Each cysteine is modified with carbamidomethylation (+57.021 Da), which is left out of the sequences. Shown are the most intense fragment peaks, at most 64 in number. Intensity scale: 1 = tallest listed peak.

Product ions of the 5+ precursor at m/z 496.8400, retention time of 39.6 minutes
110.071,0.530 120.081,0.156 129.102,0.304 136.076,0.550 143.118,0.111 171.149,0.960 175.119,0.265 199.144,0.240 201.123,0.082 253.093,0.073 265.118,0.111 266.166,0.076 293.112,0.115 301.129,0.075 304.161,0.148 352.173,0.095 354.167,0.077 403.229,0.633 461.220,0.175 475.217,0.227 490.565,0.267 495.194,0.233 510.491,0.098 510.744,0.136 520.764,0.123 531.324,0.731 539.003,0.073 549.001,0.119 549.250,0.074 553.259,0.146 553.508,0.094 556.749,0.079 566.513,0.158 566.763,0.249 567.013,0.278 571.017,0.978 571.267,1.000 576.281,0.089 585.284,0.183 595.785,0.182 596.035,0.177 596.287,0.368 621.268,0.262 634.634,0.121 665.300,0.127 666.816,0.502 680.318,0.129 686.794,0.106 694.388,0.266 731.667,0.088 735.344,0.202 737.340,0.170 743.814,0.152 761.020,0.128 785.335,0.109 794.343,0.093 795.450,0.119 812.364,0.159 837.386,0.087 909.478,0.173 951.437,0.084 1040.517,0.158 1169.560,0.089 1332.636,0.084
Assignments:
175.119	y1 +R
304.161	y2 +E
403.229	y3 +V
531.324	y4 +K
266.166	y4^2
694.388	y5 +Y
909.478	y7 +NT
1040.517	y8 +M
520.764	y8^2
1169.560	y9 +E
585.284	y9^2
1332.636	y10 +Y
666.816	y10^2
735.344	y11^2 +H
490.565	y11^3
837.386	y13^2 +GF
596.287	y14^3 +I
951.437	y15^2 +D
634.634	y15^3
680.318	y16^3 +H
199.144	b2 +VV
576.281	y9-18^2
171.149	a2
253.093	internal-N[Deamidated]H
265.118	internal-TY
293.112	internal-YE
301.129	internal-HY
110.071	imm(H)
120.081	imm(F)
136.076	imm(Y)
Sequences that fit:
1. VVAGN[Deamidated]HDIGFHYEMNTYKVER - 0.90
2. VVAGNHDIGFHYEMNTYKVER selected as M+1 - 0.10
The extra dalton could be deamidation or an isotope peak.
Mods: deamidation on N5 | Chemical formula: C110H162N30O34S | Calculated monoisotopic mass: 2479.1590 Da | Cleavages seen: 15 of 20 | Protein: Metallophosphoesterase 1 (MPPE1, Q53F39) | Protein positions: 153-173 | Species: Homo sapiens | Neutral mass: 2479.164 Da | Order not fixed by the main ion series: A3-N5, G9-F10, N15-T16

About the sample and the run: Biological source: Homo sapiens. Proteolytic enzyme: trypsin. Fragmentation = HCD.